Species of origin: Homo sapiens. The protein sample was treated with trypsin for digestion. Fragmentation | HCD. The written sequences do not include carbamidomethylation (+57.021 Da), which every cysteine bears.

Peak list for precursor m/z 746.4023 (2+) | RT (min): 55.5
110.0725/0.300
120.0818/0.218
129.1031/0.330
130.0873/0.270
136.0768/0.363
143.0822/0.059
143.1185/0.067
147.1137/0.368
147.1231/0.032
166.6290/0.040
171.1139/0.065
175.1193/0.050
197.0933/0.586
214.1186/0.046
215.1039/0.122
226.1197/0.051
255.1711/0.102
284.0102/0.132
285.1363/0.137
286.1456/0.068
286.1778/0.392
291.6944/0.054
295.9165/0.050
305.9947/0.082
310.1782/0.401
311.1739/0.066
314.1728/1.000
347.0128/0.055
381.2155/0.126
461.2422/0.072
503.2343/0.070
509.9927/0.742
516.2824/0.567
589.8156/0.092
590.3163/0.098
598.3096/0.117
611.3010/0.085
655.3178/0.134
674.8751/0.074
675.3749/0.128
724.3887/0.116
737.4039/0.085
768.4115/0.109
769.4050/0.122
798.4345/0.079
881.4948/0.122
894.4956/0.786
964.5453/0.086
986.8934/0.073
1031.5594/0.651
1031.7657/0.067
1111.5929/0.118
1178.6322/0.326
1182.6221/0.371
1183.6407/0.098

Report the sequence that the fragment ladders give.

The precursor appears at m/z 746.4023 with charge 2+; its neutral mass is 1490.790 Da.

y ions, from the C-terminus, starting at water plus a proton (19.018):
y1 147.1137: +128.0959 = K
y2 310.1782: +163.0645 = Y
y3 381.2155: +71.0373 = A
y5 611.3010: +230.0855 = a gap that may be E + T (this step gives no order)
y6 724.3887: +113.0877 = L/I
y8 894.4956: +170.1069 = a gap that may be A + V, or G + L/I (this step gives no order)
y9 1031.5594: +137.0638 = H
y10 1178.6322: +147.0728 = F
Step from the final y ion to the whole peptide (MH+): 313.17 = an unassigned stretch

With a proton (1.007) as the starting point, the b ladder from the N-terminus reads:
b2 215.1039: +214.0966 = a gap that may be D + V (this step gives no order)
b3 314.1728: +99.0689 = V
b4 461.2422: +147.0694 = F
b5 598.3096: +137.0674 = H
b6 655.3178: +57.0082 = G
b7 768.4115: +113.0937 = L/I
b8 881.4948: +113.0833 = L/I
b10 1111.5929: +230.0981 = a gap that may be E + T, or M + V (this step gives no order)
b11 1182.6221: +71.0292 = A
How far from the last b ion to MH+ minus water? 291.16 = a gap that may be K + Y (this step gives no order)

These steps get as far as {214.0966}VFHGLL{230.0981}AYK, leaving the gaps open. Leu and Ile weigh the same, so both are written L.

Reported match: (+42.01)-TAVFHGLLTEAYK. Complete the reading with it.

Gap 214.0966 -> (+42.01)-TA (214.095)
Gap 230.0981 -> TE (230.090)
Its calculated mass is 1490.777 Da, and the precursor gives 1490.790.

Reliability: 0.99
Ion assignments:
ion	m/z
b3	314.1728
y8	894.4956
y9	1031.5594
b2-H2O	197.0933
y9++	516.2824
y2	310.1782
a3	286.1778
b11	1182.6221
y1	147.1137
Y immonium	136.0768
y1-H2O	129.1031
y10	1178.6322
H immonium	110.0725
y1-NH3	130.0873
F immonium	120.0818
FH internal	285.1363
b6	655.3178
y3	381.2155
b2	215.1039
b8	881.4948
b10	1111.5929
b5	598.3096
y6	724.3887
b7	768.4115
y10++ M+1	590.3163
y10++	589.8156
b9-H2O	964.5453
y5	611.3010
prec-H2O++	737.4039
y12++	674.8751
b4	461.2422
AV-CO internal	143.1185
AV internal	171.1139